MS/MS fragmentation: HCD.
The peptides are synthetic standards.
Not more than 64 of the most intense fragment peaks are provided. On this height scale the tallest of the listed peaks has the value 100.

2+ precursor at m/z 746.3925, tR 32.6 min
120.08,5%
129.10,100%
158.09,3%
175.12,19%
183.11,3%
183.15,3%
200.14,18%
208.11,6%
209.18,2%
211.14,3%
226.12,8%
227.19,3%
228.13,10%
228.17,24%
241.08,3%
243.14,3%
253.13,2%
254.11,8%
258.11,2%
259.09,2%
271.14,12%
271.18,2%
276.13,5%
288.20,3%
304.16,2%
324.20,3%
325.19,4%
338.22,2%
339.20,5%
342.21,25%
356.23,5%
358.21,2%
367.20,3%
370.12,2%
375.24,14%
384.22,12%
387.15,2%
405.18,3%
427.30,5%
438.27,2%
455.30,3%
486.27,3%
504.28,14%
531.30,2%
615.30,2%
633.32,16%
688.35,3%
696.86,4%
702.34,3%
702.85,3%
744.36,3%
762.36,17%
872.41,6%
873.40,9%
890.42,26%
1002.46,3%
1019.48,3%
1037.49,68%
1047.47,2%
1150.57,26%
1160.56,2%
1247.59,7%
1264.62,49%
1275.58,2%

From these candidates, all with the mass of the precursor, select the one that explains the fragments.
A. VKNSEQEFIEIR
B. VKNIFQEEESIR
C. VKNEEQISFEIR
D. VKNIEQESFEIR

The answer is VKNIFQEEESIR, option B.

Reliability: 0.99
Peak labels: 175.12 = y1, 288.20 = y2, 375.24 = y3, 504.28 = y4, 633.32 = y5, 762.36 = y6, 890.42 = y7, 1037.49 = y8, 1150.57 = y9, 1264.62 = y10, 696.86 = y11++, 228.17 = b2, 342.21 = b3, 455.30 = b4, 158.09 = y1-NH3, 271.18 = y2-NH3, 744.36 = y6-H2O, 872.41 = y7-H2O, 873.40 = y7-NH3, 1019.48 = y8-H2O, 1247.59 = y10-NH3, 688.35 = y11-NH3++, 211.14 = b2-NH3, 324.20 = b3-H2O, 325.19 = b3-NH3, 438.27 = b4-NH3, 427.30 = a4, 200.14 = internal NI-CO, 228.13 = internal NI, 243.14 = internal KN, 258.11 = internal QE, 276.13 = internal FQ, 356.23 = internal KNI, 387.15 = internal QEE, 405.18 = internal FQE, 120.08 = immonium F